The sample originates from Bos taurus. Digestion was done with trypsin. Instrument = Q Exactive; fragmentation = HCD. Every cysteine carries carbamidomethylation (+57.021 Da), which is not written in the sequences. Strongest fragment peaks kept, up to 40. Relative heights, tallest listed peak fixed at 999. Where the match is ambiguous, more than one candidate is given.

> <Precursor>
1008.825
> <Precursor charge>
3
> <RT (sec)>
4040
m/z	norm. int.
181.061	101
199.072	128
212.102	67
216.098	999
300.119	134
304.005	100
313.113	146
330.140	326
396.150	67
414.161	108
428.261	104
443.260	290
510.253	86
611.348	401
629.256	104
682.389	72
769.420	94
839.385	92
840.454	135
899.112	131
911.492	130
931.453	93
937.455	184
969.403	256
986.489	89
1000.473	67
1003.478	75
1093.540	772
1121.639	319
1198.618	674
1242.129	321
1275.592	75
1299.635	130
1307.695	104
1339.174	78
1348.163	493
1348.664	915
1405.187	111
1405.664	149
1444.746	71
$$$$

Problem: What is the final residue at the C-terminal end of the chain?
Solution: That is lysine (K).

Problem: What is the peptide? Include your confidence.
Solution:
  SQNPDSPLPSVDEVDHGEPLAASAPAPQAK (0.99)

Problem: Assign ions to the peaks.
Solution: b2 at 216.098, y27++ isotope at 1348.664, y22++ at 1093.540, y24++ at 1198.618, y27++ at 1348.163, y6 at 611.348, b3 at 330.140, y25++ at 1242.129, y12 at 1121.639, y4 at 443.260, b3-NH3 at 313.113, y9 at 840.454, internal-PDS at 300.119, y27+++ at 899.112, y26++ at 1299.635, y10 at 911.492, b2-NH3 at 199.072, y28++ at 1405.187, internal-NPDS at 414.161, b6 at 629.256, y14 at 1307.695, y8 at 769.420, b8 at 839.385, internal-PDSPL at 510.253, y7 at 682.389, y15 at 1444.746, internal-NP at 212.102